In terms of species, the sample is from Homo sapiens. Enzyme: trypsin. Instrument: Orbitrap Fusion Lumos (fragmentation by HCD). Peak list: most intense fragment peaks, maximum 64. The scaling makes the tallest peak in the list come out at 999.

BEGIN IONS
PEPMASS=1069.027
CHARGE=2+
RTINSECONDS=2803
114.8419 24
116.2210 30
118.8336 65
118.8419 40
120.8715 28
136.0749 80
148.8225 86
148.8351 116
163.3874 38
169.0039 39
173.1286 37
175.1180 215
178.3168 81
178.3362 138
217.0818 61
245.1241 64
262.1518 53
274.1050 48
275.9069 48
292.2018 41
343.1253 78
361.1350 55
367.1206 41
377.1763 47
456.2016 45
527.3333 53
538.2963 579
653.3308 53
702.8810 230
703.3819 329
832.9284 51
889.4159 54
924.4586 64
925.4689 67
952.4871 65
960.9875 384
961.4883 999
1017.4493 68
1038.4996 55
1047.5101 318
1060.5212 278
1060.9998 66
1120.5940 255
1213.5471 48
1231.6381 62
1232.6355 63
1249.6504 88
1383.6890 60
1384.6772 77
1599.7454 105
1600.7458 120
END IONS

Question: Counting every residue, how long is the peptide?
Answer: 20 residues long.

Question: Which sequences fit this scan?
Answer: TDGSISGDRQPVTVADYISR [confident, 99%]

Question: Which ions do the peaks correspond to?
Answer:
immonium Y: 136.07
y1: 175.12
b2: 217.08
y2-NH3: 245.12
y2: 262.15
b3: 274.11
b4-H2O: 343.13
b4: 361.14
b5-H2O: 456.20
y4: 538.30
y5: 653.33
y12++: 702.88
y12++ isotope: 703.38
y18-NH3++: 952.49
y18++: 960.99
b10: 1017.45
precursor-NH3++: 1060.52
y10: 1120.59
y11-NH3: 1231.64
y11-NH3 isotope: 1232.64
b16: 1599.75
b16 isotope: 1600.75

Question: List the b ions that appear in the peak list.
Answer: b2, b3, b4, b10 and b16.

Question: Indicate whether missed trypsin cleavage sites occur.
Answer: Yes; the enzyme missed 1, after R9.

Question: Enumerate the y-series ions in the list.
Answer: y1, y2, y4, y5, y10, y12 and y18.